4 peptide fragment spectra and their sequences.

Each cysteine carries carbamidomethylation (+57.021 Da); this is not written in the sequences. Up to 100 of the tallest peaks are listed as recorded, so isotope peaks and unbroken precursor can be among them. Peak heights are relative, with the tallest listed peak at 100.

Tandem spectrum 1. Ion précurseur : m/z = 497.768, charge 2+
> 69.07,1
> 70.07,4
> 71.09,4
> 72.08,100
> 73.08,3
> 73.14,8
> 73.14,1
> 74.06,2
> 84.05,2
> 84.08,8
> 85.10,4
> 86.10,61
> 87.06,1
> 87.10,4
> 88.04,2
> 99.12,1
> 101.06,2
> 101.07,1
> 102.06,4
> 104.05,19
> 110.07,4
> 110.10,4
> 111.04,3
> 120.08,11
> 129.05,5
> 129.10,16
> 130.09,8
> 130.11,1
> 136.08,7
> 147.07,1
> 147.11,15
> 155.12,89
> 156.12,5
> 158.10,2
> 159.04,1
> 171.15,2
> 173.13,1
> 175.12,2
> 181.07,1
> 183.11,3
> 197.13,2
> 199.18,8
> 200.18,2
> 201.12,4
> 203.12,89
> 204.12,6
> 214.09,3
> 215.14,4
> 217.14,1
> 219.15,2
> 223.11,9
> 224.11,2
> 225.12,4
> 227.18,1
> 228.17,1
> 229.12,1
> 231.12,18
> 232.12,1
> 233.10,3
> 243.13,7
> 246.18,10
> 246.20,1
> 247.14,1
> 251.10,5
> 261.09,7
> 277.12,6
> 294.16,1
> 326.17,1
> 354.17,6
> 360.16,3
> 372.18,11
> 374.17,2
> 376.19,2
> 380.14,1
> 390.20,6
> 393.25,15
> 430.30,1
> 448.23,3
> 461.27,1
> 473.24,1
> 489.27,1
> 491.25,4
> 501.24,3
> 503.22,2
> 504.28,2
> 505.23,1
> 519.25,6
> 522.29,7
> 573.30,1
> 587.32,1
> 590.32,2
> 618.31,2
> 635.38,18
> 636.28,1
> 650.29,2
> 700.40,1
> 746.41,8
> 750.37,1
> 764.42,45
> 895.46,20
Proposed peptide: VMELEFVK
Estimated confidence: secure, 99%
Residues whose order the peaks leave open: none
Annotation:
147.11: y1
246.18: y2
393.25: y3
522.29: y4
635.38: y5
764.42: y6
895.46: y7
448.23: y7 2+
231.12: b2
360.16: b3
473.24: b4
129.10: y1-H2O
130.09: y1-NH3
228.17: y2-H2O
504.28: y4-H2O
746.41: y6-H2O
203.12: a2
215.14: int(EL-CO)
219.15: int(FV-CO)
225.12: int(EL-H2O)
233.10: int(ME-CO)
243.13: int(EL)
247.14: int(FV)
261.09: int(ME)
277.12: int(EF)
354.17: int(ELE-H2O)
372.18: int(ELE)
374.17: int(MEL)
376.19: int(EFV)
390.20: int(LEF)
489.27: int(LEFV)
503.22: int(MELE)
519.25: int(ELEF)
72.08: imm(V)
84.05: imm(E-H2O)
84.08: imm(K-NH3)
86.10: imm(L/I)
102.06: imm(E)
104.05: imm(M)
120.08: imm(F)
73.08: imm(V) M+1
87.10: imm(L/I) M+1
130.11: y1-H2O M+1
204.12: a2 M+1
232.12: b2 M+1

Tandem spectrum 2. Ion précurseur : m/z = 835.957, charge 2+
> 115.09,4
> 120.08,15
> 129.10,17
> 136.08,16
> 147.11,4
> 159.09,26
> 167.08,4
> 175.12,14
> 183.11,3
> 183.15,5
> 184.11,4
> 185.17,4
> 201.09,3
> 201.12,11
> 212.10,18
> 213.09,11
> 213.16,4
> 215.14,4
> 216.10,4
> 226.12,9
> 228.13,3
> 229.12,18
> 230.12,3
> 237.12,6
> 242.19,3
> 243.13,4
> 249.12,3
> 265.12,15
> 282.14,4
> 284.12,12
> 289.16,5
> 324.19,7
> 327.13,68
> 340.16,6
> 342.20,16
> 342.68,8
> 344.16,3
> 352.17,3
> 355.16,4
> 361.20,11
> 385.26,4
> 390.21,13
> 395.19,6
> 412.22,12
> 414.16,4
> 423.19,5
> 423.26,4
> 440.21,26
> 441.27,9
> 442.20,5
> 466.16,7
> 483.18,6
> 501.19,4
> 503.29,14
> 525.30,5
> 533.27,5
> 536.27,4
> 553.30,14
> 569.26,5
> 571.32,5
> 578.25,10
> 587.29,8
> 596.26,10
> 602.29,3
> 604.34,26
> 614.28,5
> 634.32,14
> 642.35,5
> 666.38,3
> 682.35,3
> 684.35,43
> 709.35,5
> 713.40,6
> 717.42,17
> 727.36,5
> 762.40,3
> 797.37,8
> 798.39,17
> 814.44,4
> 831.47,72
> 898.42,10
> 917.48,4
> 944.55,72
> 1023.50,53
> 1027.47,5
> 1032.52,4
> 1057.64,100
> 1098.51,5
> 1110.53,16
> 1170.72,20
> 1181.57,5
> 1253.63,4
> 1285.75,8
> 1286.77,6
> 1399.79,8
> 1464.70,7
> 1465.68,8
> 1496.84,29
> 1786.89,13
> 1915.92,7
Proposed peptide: SSPNDILINLTLTNR
Estimated confidence: secure, 99%
Residues whose order the peaks leave open: none
Annotation:
175.12: y1
289.16: y2
390.21: y3
503.29: y4
604.34: y5
717.42: y6
831.47: y7
944.55: y8
1057.64: y9
1170.72: y10
1285.75: y11
1399.79: y12
1496.84: y13
501.19: b5
614.28: b6
727.36: b7
814.44: y7-NH3
483.18: b5-H2O
596.26: b6-H2O
709.35: b7-H2O
327.13: int(PND)
342.20: int(DIL)
414.16: int(SPND)
440.21: int(PNDI)
553.30: int(PNDIL)
666.38: int(PNDILI)

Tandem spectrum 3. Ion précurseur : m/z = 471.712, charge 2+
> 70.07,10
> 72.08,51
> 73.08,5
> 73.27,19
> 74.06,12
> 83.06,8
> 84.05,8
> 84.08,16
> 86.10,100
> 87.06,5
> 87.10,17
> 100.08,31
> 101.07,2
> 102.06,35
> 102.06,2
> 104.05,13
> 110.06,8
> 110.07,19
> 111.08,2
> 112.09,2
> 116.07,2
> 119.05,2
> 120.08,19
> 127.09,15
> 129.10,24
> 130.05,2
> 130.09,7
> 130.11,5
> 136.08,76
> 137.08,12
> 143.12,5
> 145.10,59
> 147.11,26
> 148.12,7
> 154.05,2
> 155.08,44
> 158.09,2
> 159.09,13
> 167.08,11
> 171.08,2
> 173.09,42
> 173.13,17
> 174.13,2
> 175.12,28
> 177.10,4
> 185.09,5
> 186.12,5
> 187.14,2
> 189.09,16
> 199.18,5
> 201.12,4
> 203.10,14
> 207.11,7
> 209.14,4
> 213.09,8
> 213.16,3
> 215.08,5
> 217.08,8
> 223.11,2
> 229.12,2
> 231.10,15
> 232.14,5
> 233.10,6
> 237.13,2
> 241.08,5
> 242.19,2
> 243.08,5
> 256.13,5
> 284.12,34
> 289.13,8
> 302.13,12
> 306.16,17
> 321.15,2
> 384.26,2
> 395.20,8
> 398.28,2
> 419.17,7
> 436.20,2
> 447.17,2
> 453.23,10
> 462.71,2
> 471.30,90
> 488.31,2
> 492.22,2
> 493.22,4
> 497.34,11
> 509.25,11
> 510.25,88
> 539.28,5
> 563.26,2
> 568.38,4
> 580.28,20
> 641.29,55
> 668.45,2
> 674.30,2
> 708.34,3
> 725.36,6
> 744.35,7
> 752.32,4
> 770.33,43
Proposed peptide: ATEMGFMR
Estimated confidence: secure, 99%
Residues whose order the peaks leave open: A1-T2
Annotation:
175.12: y1
306.16: y2
453.23: y3
510.25: y4
641.29: y5
321.15: y5 2+
770.33: y6
173.09: b2
302.13: b3
158.09: y1-NH3
289.13: y2-NH3
493.22: y4-NH3
752.32: y6-H2O
155.08: b2-H2O
284.12: b3-H2O
145.10: a2
462.71: precursor-H2O 2+
74.06: imm(T)
84.05: imm(E-H2O)
102.06: imm(E)
104.05: imm(M)
112.09: imm(R-NH3)
120.08: imm(F)

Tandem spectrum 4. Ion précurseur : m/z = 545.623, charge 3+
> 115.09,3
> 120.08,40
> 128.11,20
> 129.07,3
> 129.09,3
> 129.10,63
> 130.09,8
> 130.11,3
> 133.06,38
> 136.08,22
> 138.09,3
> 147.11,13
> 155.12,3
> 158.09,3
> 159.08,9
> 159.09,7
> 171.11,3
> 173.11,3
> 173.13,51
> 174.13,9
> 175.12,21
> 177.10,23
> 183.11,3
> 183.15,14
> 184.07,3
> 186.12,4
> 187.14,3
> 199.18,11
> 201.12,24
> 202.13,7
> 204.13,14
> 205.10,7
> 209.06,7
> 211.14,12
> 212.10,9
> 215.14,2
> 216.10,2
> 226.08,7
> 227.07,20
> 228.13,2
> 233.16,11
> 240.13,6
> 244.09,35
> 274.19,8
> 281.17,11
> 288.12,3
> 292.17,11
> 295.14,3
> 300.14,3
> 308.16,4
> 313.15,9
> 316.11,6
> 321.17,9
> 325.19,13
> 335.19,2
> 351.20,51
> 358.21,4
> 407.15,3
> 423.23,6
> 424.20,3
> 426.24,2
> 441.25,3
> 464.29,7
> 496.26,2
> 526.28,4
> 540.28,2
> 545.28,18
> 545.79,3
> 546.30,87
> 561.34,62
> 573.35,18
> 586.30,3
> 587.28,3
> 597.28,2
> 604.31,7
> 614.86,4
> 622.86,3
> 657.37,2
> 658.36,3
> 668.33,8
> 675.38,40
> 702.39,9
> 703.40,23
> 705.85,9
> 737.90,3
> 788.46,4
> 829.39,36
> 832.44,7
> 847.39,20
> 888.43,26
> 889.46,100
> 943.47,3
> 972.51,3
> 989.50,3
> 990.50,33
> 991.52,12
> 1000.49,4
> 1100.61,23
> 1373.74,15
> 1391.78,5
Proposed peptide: DQYKPNTLNPIFGK
Estimated confidence: secure, 99%
Residues whose order the peaks leave open: D1-Q2, P5-T7
Annotation:
147.11: y1
204.13: y2
351.20: y3
464.29: y4
561.34: y5
281.17: y5 2+
675.38: y6
788.46: y7
1100.61: y10
614.86: y11 2+
1391.78: y12
244.09: b2
407.15: b3
847.39: b7
424.20: b7 2+
586.30: b10 2+
129.10: y1-H2O
130.09: y1-NH3
186.12: y2-H2O
658.36: y6-NH3
1373.74: y12-H2O
226.08: b2-H2O
227.07: b2-NH3
829.39: b7-H2O
216.10: a2
295.14: int(PNT-H2O)
313.15: int(PNT)
325.19: int(LNP)
358.21: int(PIF)
426.24: int(PNTL)
441.25: int(KPNT)
540.28: int(PNTLN)
120.08: imm(F)
136.08: imm(Y)
130.11: y1-H2O M+1

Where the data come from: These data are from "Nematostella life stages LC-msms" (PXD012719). Source organism: Nematostella vectensis. Digest: trypsin. MS instrument: Q Exactive. Multiply charged fragments may be listed at their singly charged m/z, since the data were charge-deconvoluted.